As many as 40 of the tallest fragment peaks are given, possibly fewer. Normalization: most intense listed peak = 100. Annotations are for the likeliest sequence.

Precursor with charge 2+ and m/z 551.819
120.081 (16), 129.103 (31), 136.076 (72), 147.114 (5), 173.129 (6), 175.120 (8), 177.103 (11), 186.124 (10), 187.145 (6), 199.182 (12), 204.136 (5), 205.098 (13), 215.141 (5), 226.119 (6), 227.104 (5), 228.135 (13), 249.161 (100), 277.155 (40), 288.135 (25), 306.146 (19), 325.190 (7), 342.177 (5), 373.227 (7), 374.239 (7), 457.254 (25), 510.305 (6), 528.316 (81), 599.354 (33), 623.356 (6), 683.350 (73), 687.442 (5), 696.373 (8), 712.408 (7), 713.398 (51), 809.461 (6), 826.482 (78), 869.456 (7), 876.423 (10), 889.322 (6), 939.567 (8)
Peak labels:
129.103 → y1-H2O
136.076 → imm Y
147.114 → y1
186.124 → y2-H2O
204.136 → y2
226.119 → internal-APG
228.135 → internal-IN
249.161 → a2
277.155 → b2
325.190 → internal-PGGL
374.239 → y4
528.316 → y6
599.354 → y7
696.373 → y8-NH3
713.398 → y8
809.461 → y9-NH3
826.482 → y9
939.567 → y10
Peptide call: YIINAPGGLGK [99%]
Calculated mass: 1101.6182 Da | Matched intensity: 66% | Backbone bonds with an ion: 8 of 10 | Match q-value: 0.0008 | Neutral mass: 1101.623 Da | Order not shown by the fragments: P6-G7, G8-L9

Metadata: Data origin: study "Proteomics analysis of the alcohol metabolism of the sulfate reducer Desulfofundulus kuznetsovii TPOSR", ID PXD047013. Origin (species): Desulfofundulus sp. TPOSR. Sample conditions: strain: TPOSR (DSM 110707); genome: GCF_011393055.1; material: cells; treatment: lactate (20 mM) as electron donor; time: mid-exponential phase. Protease for the digest: trypsin. Instrument: Orbitrap Exploris 480; fragmentation: HCD.